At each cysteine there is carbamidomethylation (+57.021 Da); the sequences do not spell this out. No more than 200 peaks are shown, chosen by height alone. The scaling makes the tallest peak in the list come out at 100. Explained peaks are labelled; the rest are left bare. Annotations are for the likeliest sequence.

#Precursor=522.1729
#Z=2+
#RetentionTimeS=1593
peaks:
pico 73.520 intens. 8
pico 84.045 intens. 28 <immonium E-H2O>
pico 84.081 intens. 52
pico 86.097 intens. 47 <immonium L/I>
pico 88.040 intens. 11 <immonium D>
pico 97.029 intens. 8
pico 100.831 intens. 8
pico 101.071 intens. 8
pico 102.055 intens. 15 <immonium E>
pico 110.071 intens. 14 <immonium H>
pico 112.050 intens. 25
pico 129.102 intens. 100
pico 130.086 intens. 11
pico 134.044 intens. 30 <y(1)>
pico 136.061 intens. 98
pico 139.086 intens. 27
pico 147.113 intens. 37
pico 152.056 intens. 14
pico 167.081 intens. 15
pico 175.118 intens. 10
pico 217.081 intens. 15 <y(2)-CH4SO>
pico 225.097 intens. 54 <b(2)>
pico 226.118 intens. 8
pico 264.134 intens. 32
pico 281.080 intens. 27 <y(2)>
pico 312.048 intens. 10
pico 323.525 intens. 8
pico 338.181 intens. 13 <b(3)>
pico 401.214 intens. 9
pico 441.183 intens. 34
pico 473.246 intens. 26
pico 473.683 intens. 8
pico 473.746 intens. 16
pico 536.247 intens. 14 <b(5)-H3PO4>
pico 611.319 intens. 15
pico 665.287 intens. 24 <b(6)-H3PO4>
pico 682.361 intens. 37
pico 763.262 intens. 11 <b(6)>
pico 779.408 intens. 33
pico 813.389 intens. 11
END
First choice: SHIS(ph)EEM(ox)D
Confidence: near certain, 99%
Runners-up: none
Mods: phosphorylation on S4 and oxidation on M7 | Formula: C37H59N10O21PS | Theoretical neutral mass: 1042.3315 Da | Share of listed intensity explained: 31% | Bond coverage: 4 of 7 | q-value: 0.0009 | Precursor neutral mass: 1042.331 Da

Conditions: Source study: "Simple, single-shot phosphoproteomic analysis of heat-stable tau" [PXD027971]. The study's record names Macaca mulatta and Rattus norvegicus. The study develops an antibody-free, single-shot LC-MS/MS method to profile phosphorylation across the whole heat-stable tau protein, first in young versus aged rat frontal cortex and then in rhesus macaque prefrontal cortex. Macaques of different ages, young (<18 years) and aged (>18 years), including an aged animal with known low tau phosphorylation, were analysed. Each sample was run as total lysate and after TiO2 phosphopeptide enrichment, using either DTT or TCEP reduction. The proteins were cleaved with trypsin. The mass spectrometer was Q Exactive.